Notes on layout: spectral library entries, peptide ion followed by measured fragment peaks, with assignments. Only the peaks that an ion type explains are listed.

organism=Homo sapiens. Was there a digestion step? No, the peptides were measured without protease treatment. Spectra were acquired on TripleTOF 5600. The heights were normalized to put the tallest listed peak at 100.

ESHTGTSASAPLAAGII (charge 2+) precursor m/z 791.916
282.182 36 APL internal
354.141 20 b3
513.735 26 b11++
523.326 23 PLAAGI internal
605.797 23 b13++
771.339 19 b8
840.357 38 b9-H2O
858.342 20 b9
911.387 100 b10-H2O
929.391 35 b10
1008.430 25 b11-H2O
1139.525 21 b12
1281.614 27 b14
1320.625 51 b15-H2O
1338.624 45 b15
1451.691 21 b16
Reliability: very high